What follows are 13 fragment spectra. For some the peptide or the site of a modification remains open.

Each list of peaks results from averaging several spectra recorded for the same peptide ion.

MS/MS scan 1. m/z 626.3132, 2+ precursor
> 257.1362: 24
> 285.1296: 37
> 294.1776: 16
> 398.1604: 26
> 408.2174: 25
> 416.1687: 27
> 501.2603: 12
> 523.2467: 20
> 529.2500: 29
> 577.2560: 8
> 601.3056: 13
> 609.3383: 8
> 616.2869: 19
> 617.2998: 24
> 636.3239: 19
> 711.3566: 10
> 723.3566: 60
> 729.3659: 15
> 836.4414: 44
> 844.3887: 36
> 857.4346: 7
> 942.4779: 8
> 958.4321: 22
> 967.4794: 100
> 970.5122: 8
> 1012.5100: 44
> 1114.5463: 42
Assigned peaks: y2+ +FK at 294.1776; y3+ +N at 408.2174; y4+ +D at 523.2467; y5+ +L at 636.3239; y6+ +S at 723.3566; y7+ +I at 836.4414; y8+ +M at 967.4794; y9+ +F at 1114.5463; b2+ +HF at 285.1296; b3+ +M at 416.1687; b4+ +I at 529.2500; b5+ +S at 616.2869; b6+ +L at 729.3659; b7+ +D at 844.3887; b8+ +N at 958.4321; b3-H2O+ at 398.1604; b6-H2O+ at 711.3566; a2+ at 257.1362; a4+ at 501.2603; p-H2O++ at 617.2998
Proposed peptides:
#1 HFMISLDNFK - 99%
Elemental formula: C58H86N14O15S

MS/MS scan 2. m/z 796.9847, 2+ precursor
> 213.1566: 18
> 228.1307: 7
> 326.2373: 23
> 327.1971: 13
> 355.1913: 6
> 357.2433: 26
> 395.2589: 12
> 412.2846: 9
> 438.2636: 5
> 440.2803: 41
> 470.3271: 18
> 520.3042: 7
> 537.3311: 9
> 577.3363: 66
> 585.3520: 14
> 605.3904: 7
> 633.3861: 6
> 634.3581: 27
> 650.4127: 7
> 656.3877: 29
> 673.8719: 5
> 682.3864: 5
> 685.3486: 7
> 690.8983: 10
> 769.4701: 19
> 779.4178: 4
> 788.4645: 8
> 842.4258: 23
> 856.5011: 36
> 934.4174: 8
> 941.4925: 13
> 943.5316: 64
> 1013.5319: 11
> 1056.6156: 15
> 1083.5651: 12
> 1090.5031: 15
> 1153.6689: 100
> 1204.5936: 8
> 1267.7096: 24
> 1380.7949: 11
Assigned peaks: y3+ +PLK at 357.2433; y4+ +L at 470.3271; y5+ +D at 585.3520; y6+ +A at 656.3877; y7+ +L at 769.4701; y8+ +S at 856.5011; y9+ +S at 943.5316; y10+ +I at 1056.6156; y11+ +P at 1153.6689; y11++ at 577.3363; y12+ +N at 1267.7096; y12++ at 634.3581; y13+ +L at 1380.7949; y13++ at 690.8983; b2+ +IV at 213.1566; b3+ +L at 326.2373; b4+ +N at 440.2803; b5+ +P at 537.3311; b6+ +I at 650.4127; y13-NH3++ at 682.3864; b5-NH3+ at 520.3042; b6-NH3+ at 633.3861; a4+ at 412.2846; p-NH3++ at 788.4645; internal LN at 228.1307; internal VLN at 327.1971; internal LNPI at 438.2636
Proposed peptides:
#1 IVLNPISSLADLPLK - 99%
Elemental formula: C74H129N17O21

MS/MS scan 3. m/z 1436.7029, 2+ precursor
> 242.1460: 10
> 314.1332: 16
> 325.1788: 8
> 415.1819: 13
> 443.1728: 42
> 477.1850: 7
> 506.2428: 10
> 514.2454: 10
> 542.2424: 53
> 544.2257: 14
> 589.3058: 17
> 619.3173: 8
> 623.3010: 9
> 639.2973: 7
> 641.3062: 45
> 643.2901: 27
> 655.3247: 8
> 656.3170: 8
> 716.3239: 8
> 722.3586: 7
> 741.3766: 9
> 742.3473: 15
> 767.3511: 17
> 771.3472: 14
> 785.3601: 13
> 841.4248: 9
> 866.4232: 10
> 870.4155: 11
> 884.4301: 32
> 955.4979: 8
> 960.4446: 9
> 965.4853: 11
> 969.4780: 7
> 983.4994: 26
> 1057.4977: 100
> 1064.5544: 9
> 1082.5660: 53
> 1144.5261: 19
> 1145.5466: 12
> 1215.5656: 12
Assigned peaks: y4+ at 506.2428; y5+ +L at 619.3173; y8+ +PED at 960.4446; y9+ +P at 1057.4977; y10+ +S at 1144.5261; y11+ +A at 1215.5656; b2+ +IQ at 242.1460; b6+ at 656.3170; b7+ +E at 785.3601; b8+ +V at 884.4301; b9+ +V at 983.4994; b10+ +V at 1082.5660; b6-NH3+ at 639.2973; b7-H2O+ at 767.3511; b8-H2O+ at 866.4232; b9-H2O+ at 965.4853; b10-H2O+ at 1064.5544; a9+ at 955.4979; internal PTD at 314.1332; internal TPTD at 415.1819; internal PTDE at 443.1728; internal PTDEV at 542.2424; internal PTDEVV at 641.3062; y10+ 13C at 1145.5466
Proposed peptides:
#1 IQTPTDEVVVPYDTVASPPEDLEETK - 90%
Elemental formula: C126H198N28O48

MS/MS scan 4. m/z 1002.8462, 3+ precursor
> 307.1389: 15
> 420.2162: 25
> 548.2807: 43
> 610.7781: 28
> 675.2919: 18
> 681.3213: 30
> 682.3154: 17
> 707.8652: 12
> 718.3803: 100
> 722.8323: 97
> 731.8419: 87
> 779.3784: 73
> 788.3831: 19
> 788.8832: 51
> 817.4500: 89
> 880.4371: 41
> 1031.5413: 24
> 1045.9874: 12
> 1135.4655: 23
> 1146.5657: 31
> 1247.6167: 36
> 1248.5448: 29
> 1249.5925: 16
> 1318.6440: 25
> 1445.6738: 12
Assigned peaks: y2+ +C[Carbamidomethyl]K at 307.1389; y3+ +I at 420.2162; y4+ +Q at 548.2807; y6+ +GL at 718.3803; y7+ +V at 817.4500; y9+ +DV at 1031.5413; y10+ +D at 1146.5657; y11+ +T at 1247.6167; y12+ +A at 1318.6440; b12+ at 1135.4655; b13+ +L at 1248.5448; b14++ +I at 681.3213; b15++ +T at 731.8419; b16++ +L at 788.3831; b18++ +LA at 880.4371; b21++ +TDD at 1045.9874; b15-H2O++ at 722.8323; b16-H2O++ at 779.3784
Proposed peptides:
#1 GVYGAGAHSDYGLITLLATDDVVGLQIC[Carbamidomethyl]K - 99%
Elemental formula: C133H212N34O43S

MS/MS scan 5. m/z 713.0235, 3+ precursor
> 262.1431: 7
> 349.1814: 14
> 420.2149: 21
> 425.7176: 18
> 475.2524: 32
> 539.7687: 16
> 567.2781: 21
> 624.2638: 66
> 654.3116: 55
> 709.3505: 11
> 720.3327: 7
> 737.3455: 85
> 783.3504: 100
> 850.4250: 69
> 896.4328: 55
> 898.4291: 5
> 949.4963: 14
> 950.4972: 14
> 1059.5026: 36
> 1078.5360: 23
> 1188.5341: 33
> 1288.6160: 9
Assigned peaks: y2+ +SR at 262.1431; y3+ +S at 349.1814; y4+ +A at 420.2149; y5+ +F at 567.2781; y6+ +S at 654.3116; y7+ +E at 783.3504; y8+ +L at 896.4328; y9+ +Y at 1059.5026; y10+ +E at 1188.5341; b6+ at 624.2638; b7+ +L at 737.3455; b8+ +L at 850.4250; b8++ at 425.7176; b9+ +V at 949.4963; b9++ at 475.2524; b10+ +E at 1078.5360; b10++ at 539.7687; a7+ at 709.3505; b9+ 13C at 950.4972
Proposed peptides:
#1 HAEATNLLVEYLESFASSR - 99%
Elemental formula: C94H145N25O32

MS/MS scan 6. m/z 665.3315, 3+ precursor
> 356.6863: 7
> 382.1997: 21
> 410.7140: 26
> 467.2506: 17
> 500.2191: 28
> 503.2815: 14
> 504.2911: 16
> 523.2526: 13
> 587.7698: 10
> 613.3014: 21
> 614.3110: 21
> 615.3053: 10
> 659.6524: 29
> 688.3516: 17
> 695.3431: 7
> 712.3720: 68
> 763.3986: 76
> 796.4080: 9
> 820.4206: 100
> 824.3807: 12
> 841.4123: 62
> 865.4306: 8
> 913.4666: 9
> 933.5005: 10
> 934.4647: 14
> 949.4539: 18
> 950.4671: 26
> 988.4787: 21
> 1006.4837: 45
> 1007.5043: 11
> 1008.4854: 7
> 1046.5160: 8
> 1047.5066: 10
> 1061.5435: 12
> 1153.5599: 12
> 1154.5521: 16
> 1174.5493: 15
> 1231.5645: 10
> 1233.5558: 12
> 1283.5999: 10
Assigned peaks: y4+ at 503.2815; y6+ +PY at 763.3986; y6++ at 382.1997; y7+ +G at 820.4206; y7++ at 410.7140; y8+ +E at 949.4539; y9+ +G at 1006.4837; y10+ +F at 1153.5599; y14++ at 796.4080; b4+ at 500.2191; b5+ +L at 613.3014; b6+ +V at 712.3720; b6++ at 356.6863; b7+ +E at 841.4123; b8+ +F at 988.4787; b9++ +G at 523.2526; b10+ +E at 1174.5493; b10++ at 587.7698; b11+ +G at 1231.5645; b6-NH3+ at 695.3431; b7-NH3+ at 824.3807; p-NH3+++ at 659.6524; y10+ 13C at 1154.5521
Proposed peptides:
#1 KC[Carbamidomethyl]NPLVEFGEGPYNTIR - 99%
Elemental formula: C88H136N24O27S

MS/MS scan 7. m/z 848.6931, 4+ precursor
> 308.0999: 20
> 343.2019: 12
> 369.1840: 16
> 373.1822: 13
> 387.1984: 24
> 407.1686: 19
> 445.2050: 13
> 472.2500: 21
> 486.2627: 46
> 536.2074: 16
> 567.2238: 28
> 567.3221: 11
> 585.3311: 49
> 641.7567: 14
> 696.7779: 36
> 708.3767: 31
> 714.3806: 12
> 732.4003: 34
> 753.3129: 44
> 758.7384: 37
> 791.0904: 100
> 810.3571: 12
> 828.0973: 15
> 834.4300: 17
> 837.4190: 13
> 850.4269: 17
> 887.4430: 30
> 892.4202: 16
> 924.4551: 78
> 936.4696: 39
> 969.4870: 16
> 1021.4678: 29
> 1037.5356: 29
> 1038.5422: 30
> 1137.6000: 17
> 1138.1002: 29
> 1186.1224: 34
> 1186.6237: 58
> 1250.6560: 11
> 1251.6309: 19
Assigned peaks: y3+ +PAR at 343.2019; y13++ at 708.3767; y21++ at 1137.6000; y21+++ at 758.7384; y22++ +P at 1186.1224; y22+++ at 791.0904; y23++ +E at 1250.6560; y24+++ +C[Carbamidomethyl] at 887.4430; y25+++ +F at 936.4696; y26+++ +V at 969.4870; b3+ +ISW at 387.1984; b4+ +V at 486.2627; b5+ +V at 585.3311; b6+ +F at 732.4003; b7+ +C[Carbamidomethyl] at 892.4202; b8+ +E at 1021.4678; b3-H2O+ at 369.1840; b5-H2O+ at 567.3221; b6-H2O+ at 714.3806; internal FC[Carbamidomethyl] at 308.0999; internal SWV at 373.1822; internal VFC[Carbamidomethyl] at 407.1686; internal SWVV at 472.2500; internal VFC[Carbamidomethyl]E at 536.2074; y21++ 13C at 1138.1002; y22++ 13C at 1186.6237
Proposed peptides:
#1 ISWVVFC[Carbamidomethyl]EPPPDSVLLHPLPELVTEGHPAR - 90%
Elemental formula: C157H239N39O43S

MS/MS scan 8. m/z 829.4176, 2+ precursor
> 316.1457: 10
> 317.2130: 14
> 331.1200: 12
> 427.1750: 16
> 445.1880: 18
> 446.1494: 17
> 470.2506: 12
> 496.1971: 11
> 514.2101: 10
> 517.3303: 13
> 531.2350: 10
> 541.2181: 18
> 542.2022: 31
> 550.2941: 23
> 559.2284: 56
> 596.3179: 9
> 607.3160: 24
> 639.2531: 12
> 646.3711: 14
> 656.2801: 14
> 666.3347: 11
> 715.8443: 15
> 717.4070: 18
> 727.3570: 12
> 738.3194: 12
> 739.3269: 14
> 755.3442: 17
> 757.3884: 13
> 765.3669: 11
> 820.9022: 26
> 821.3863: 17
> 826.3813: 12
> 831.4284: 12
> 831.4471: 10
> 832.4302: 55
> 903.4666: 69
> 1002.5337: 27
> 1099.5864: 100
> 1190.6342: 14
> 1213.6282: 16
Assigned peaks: y3+ +VAK at 317.2130; y5+ +SI at 517.3303; y6+ +E at 646.3711; y7+ +A at 717.4070; y8+ +D at 832.4302; y9+ +A at 903.4666; y10+ +V at 1002.5337; y11+ +P at 1099.5864; y11++ at 550.2941; y12+ +N at 1213.6282; y12++ at 607.3160; b3+ +LDS at 316.1457; b4+ +E at 445.1880; b5+ +N at 559.2284; b6+ +P at 656.2801; b7+ +V at 755.3442; b8+ +A at 826.3813; b4-H2O+ at 427.1750; b5-H2O+ at 541.2181; b5-NH3+ at 542.2022; b6-NH3+ at 639.2531; b7-NH3+ at 738.3194; a5+ at 531.2350; a7+ at 727.3570; p-NH3++ at 820.9022; internal SEN at 331.1200; internal DSEN at 446.1494
Proposed peptides:
#1 LDSENPVADAESIVAK - 99%
Elemental formula: C70H116N18O28

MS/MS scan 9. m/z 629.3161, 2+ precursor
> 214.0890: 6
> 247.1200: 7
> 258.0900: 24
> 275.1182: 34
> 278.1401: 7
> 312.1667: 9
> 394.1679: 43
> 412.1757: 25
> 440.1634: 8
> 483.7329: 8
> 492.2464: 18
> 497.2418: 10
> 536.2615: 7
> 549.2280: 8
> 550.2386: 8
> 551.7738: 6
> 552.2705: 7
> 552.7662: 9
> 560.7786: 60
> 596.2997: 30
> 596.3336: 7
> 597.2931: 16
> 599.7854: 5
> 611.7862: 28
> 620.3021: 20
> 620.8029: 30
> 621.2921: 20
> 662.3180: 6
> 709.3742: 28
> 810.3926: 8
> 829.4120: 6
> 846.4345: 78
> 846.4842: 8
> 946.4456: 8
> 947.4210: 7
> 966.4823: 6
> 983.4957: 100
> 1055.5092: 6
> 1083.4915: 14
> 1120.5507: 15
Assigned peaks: y2+ +HR at 312.1667; y4+ +FH at 596.2997; y5+ +L at 709.3742; y6+ +H at 846.4345; y7+ +H at 983.4957; y7++ at 492.2464; y8+ +H at 1120.5507; y8++ at 560.7786; b2+ +HH at 275.1182; b3+ +H at 412.1757; b4+ +H at 549.2280; b5+ +L at 662.3180; b7+ +FH at 946.4456; b8+ +H at 1083.4915; y6-NH3+ at 829.4120; y7-NH3+ at 966.4823; y7-NH3++ at 483.7329; y8-NH3++ at 552.2705; b3-H2O+ at 394.1679; a2+ at 247.1200; a8+ at 1055.5092; p-H2O++ at 620.3021; p-NH3++ at 620.8029; y8-NH3++ 13C at 552.7662; y4+ 13C at 597.2931
Proposed peptides:
#1 HHHHLFHHR - 99%
Elemental formula: C57H76N24O10

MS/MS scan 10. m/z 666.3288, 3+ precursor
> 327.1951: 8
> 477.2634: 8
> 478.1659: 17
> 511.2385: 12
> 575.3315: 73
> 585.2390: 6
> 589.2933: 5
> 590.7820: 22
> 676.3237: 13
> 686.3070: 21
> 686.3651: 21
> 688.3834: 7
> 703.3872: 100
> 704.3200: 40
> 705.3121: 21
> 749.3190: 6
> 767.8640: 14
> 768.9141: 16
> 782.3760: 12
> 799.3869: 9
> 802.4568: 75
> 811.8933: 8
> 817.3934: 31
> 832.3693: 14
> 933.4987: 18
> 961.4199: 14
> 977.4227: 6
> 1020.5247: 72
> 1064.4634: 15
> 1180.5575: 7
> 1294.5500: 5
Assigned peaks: y5+ at 575.3315; y6+ +Q at 703.3872; y7+ +V at 802.4568; y8+ +M at 933.4987; y9+ +S at 1020.5247; y10+ +C[Carbamidomethyl] at 1180.5575; y10++ at 590.7820; y14++ at 767.8640; b7+ at 704.3200; b8+ +I at 817.3934; b9+ +C[Carbamidomethyl] at 977.4227; b10+ +S at 1064.4634; b12+ +MV at 1294.5500; y6-NH3+ at 686.3651; b7-H2O+ at 686.3070; b8-H2O+ at 799.3869; a7+ at 676.3237; internal VQV at 327.1951; internal C[Carbamidomethyl]SMV at 478.1659; b7+ 13C at 705.3121
Proposed peptides:
#1 LDFSPSGIC[Carbamidomethyl]SMVQVTDLK - 90%
Elemental formula: C86H141N21O29S2

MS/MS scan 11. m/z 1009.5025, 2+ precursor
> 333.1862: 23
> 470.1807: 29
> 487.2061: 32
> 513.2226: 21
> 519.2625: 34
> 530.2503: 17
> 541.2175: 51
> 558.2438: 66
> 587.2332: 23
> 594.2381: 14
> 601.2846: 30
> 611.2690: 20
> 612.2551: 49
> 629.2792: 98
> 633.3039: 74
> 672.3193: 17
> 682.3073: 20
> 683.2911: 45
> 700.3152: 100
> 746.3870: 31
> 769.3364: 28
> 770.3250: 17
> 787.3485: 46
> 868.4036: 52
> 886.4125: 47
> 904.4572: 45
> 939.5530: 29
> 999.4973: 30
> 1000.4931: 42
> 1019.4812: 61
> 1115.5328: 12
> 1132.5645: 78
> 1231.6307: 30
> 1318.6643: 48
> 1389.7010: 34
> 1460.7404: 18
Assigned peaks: y2+ +WK at 333.1862; y3+ +W at 519.2625; y4+ +N at 633.3039; y5+ +I at 746.3870; y7+ +SA at 904.4572; y8+ +D at 1019.4812; y9+ +L at 1132.5645; y10+ +V at 1231.6307; y11+ +S at 1318.6643; y12+ +A at 1389.7010; y13+ +A at 1460.7404; b5+ at 487.2061; b6+ +A at 558.2438; b7+ +A at 629.2792; b8+ +A at 700.3152; b9+ +S at 787.3485; b10+ +V at 886.4125; b11+ +L at 999.4973; y9-NH3+ at 1115.5328; b5-NH3+ at 470.1807; b6-NH3+ at 541.2175; b7-H2O+ at 611.2690; b7-NH3+ at 612.2551; b8-H2O+ at 682.3073; b8-NH3+ at 683.2911; b9-H2O+ at 769.3364; b9-NH3+ at 770.3250; b10-H2O+ at 868.4036; a6+ at 530.2503; a7+ at 601.2846; a8+ at 672.3193; p-H2O++ at 1000.4931
Proposed peptides:
#1 LGDSNAAASVLDSAINWWK - 99%
Elemental formula: C90H136N24O29

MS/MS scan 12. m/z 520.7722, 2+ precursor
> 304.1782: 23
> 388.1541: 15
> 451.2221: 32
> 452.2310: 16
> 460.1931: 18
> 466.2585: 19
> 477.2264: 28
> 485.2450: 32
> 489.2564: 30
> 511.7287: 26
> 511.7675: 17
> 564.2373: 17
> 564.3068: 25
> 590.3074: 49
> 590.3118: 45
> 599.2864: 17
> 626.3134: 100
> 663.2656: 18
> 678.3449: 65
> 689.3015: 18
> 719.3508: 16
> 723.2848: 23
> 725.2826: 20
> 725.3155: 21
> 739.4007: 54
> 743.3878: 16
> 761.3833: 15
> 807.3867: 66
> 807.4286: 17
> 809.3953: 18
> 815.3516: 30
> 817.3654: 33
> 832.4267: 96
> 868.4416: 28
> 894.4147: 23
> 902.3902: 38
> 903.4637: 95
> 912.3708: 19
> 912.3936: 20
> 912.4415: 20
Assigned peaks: y4+ at 477.2264; y5+ +L at 590.3118; y6+ +E at 719.3508; y7+ +I at 832.4267; y8+ +A at 903.4637; y8++ at 452.2310; b4+ at 451.2221; b5+ +L at 564.3068; b6+ +N at 678.3449; b7+ +E at 807.3867; b8+ +S at 894.4147; y4-NH3+ at 460.1931; b3-H2O+ at 304.1782; p-H2O++ at 511.7675
Proposed peptides:
#1 HAIELNESK - 99%
Elemental formula: C44H73N13O16

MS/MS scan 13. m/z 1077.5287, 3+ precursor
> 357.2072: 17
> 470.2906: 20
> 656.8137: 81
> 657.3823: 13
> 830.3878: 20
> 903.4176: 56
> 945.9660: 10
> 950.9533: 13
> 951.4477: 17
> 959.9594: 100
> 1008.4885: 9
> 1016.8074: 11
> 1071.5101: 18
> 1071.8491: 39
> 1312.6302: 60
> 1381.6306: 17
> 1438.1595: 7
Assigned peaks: y11+ at 1312.6302; y11++ at 656.8137; b4+ at 357.2072; b5+ +I at 470.2906; b16++ at 903.4176; b17++ +L at 959.9594; b18++ +P at 1008.4885; b17-H2O++ at 950.9533; b17-NH3++ at 951.4477; p-NH3+++ at 1071.8491
Proposed peptides:
#1 LATAINDLMQSHFSEFLPYSNAYLEVEK - 60%

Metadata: The biological material was derived from Zea mays. Ions fragmented via CID.